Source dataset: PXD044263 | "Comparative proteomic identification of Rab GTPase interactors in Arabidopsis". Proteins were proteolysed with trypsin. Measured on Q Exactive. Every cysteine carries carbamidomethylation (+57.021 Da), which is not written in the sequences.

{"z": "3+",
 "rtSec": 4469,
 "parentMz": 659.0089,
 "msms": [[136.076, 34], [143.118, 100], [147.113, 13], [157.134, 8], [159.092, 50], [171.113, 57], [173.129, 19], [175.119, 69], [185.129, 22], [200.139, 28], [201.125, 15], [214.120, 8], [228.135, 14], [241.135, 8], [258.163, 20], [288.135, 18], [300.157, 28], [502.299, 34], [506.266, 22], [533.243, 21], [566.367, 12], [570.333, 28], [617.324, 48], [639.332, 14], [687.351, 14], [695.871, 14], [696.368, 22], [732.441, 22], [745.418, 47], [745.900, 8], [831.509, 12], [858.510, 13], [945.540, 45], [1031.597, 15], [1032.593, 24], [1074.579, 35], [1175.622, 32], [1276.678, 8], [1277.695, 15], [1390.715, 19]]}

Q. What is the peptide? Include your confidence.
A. {"GLEWVNTTESLKDVIDR": 0.99}

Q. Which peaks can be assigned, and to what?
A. y1 = 175.119, y4 = 502.299, y5 = 617.324, y6 = 745.418, y7 = 858.510, y8 = 945.540, y9 = 1074.579, y10 = 1175.622, y11 = 1276.678, y12 = 1390.715, y12^2+ = 695.871, b2 = 171.113, b3 = 300.157, y12-17^2+ = 687.351, a2 = 143.118, int SL-28 = 173.129, int SL = 201.125, int VN = 214.120, imm(W) = 159.092, y12^2+ iso1 = 696.368

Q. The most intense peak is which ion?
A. mz=143.118; ion=a2; description=the first 2 residues (GL), charge 1+, minus CO

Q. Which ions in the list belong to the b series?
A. b2 and b3.

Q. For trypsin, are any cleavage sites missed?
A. 1 skipped, after K12.

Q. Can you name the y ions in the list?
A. y1, y4, y5, y6, y7, y8, y9, y10, y11 and y12.